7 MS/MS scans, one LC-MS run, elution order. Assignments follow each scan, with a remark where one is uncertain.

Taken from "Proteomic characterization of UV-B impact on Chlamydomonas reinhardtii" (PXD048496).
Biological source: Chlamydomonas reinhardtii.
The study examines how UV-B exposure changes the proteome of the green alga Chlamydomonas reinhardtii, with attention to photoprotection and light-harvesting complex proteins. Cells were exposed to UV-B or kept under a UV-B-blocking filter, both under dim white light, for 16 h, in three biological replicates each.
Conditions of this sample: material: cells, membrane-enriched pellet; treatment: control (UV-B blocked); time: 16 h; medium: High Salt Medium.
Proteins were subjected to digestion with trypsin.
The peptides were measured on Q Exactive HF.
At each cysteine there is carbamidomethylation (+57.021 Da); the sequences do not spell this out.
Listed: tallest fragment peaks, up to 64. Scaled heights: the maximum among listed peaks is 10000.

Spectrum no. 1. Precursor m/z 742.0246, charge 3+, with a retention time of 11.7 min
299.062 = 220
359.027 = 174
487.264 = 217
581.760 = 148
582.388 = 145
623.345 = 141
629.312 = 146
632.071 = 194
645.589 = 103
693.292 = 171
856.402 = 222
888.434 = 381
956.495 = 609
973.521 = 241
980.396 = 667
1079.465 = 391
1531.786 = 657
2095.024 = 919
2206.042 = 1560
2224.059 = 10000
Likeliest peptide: EYREDTGEVTAPGASQTTRR
Reliability: 0.90
Peaks accounted for: y9 (973.521), y9 2+ (487.264), y15 (1531.786), y17 2+ (888.434), y19 (2095.024), b5 (693.292), b8 (980.396), b9 (1079.465), y9-NH3 (956.495), b10-H2O 2+ (581.760), parent (2224.059)

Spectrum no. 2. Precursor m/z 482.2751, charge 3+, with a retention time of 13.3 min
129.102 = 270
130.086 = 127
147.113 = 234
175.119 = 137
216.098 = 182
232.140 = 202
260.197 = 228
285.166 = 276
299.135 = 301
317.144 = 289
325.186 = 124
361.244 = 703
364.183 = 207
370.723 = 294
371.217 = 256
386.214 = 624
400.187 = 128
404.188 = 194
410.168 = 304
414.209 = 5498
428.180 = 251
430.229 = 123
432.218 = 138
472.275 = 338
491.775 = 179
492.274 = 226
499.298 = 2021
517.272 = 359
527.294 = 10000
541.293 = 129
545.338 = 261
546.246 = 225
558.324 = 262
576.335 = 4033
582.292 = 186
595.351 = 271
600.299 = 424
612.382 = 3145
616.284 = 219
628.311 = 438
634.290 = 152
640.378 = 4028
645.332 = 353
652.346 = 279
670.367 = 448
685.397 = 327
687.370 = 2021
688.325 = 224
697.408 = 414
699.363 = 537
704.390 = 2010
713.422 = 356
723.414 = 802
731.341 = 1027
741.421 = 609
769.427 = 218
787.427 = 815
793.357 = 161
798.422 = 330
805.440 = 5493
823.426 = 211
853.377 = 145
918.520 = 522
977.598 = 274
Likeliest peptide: RQELITQSQTLK
Reliability: 0.99
Peaks accounted for: y1 (147.113), y2 (260.197), y3 (361.244), y5 (576.335), y6 (704.390), y7 (805.440), y8 (918.520), b2 (285.166), b3 (414.209), b4 (527.294), b5 (640.378), b6 (741.421), b6 2+ (371.217), y1-H2O (129.102), y1-NH3 (130.086), y4-NH3 (472.275), y5-H2O (558.324), y6-NH3 (687.370), y7-H2O (787.427), b6-H2O (723.414), a3 (386.214), a4 (499.298), a5 (612.382), int. QS (216.098), int. TQS-H2O (299.135), int. TQS (317.144), int. ITQS (430.229)
Likely interfering peptide: KPTSGEVVQLGDGR [z=3] - y1 (175.119), y2 (232.140), y4 (404.188), y5 (517.272), b6 (600.299), y6 (645.332), b7 (699.363)

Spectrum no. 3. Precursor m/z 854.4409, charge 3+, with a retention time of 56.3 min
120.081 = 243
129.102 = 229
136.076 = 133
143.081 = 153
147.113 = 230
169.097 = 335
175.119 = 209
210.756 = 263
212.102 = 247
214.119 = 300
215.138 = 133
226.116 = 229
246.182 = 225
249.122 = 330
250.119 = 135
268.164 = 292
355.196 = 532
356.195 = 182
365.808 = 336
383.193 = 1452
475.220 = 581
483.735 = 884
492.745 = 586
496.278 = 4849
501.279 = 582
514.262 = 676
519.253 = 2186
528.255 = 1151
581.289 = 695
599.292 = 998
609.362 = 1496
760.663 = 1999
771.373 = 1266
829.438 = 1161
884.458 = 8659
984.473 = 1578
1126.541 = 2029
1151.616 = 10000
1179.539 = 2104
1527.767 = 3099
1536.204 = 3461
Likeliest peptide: AAAAAQEAAAASAAAAAAPAVPAGASPWAK
Reliability: 0.90
Peaks accounted for: y1 (147.113), y4 (501.279), y9 (884.458), y12 (1151.616), b2 (143.081), b3 (214.119), b5 (356.195), b12 (984.473), b14 (1126.541), y1-H2O (129.102), int. AP (169.097), int. PAG (226.116), int. PAV (268.164)

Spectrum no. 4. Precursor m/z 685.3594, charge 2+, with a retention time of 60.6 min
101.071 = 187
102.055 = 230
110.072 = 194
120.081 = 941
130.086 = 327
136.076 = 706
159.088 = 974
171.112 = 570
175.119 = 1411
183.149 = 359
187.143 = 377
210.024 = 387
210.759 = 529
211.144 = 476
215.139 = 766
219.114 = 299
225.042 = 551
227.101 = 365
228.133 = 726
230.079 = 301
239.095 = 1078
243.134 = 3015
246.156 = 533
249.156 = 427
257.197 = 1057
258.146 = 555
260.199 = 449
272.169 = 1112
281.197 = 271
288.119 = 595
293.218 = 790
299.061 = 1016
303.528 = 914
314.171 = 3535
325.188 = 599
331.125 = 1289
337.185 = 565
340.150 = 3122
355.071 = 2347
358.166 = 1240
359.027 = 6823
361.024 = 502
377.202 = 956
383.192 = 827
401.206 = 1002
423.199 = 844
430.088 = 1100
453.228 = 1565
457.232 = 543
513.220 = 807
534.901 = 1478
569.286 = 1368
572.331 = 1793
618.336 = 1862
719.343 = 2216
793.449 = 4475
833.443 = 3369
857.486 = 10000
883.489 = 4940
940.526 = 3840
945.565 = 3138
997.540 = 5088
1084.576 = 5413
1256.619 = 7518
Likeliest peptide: IGDGSFSTVFLAR
Reliability: 0.98
Peaks accounted for: y1 (175.119), y2 (246.156), y7 (793.449), y8 (940.526), y10 (1084.576), y12 (1256.619), b2 (171.112), a3 (258.146), int. GDG (230.079), imm F (120.081)

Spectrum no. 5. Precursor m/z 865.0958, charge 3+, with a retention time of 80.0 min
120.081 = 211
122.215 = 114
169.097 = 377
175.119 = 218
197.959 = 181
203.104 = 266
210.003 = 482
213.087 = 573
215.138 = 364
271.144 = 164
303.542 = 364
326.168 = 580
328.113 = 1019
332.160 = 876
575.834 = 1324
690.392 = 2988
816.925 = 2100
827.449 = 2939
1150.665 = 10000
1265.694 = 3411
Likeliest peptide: TEDPDLPAYYYDPLIHPIAAYR
Reliability: 0.60
Runners-up: anything else (0.40)
Peaks accounted for: y1 (175.119), y6 (690.392), y7 (827.449), y10 (1150.665), y10 2+ (575.834), y11 (1265.694), b2-H2O (213.087), b3-H2O (328.113), a2 (203.104), int. PA (169.097), int. PDL (326.168), int. PAY (332.160)

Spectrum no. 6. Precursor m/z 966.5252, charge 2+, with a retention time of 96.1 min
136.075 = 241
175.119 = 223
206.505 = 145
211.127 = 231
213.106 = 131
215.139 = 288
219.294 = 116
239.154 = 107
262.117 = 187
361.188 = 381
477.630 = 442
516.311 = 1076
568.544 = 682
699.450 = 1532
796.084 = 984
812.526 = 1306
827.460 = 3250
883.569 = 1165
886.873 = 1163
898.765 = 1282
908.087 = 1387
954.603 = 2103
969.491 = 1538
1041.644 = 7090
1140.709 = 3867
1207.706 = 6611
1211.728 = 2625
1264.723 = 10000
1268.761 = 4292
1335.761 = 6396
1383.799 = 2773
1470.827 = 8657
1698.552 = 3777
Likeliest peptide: EIGYSNGAVSAALGGLLLAR
Reliability: 0.90
Peaks accounted for: y1 (175.119), y7 (699.450), y8 (812.526), y9 (883.569), y10 (954.603), y11 (1041.644), y12 (1140.709), y13 (1211.728), y14 (1268.761), a2 (215.139), imm Y (136.075)
Likely interfering peptide: VFNFSAGPAVLPVDVLER [z=2] - b3 (361.188), y4 (516.311), y7 (827.460), y11 (1207.706), y12 (1264.723), y13 (1335.761)

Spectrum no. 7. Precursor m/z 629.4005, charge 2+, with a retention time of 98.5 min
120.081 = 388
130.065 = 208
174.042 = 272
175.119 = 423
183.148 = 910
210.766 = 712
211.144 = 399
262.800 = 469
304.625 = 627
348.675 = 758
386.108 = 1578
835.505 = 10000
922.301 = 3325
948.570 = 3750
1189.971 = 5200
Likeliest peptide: LVPITFVSLLR
Reliability: 0.90
Peaks accounted for: y1 (175.119), y7 (835.505), y8 (948.570), int. PI-CO (183.148), int. PI (211.144), imm F (120.081)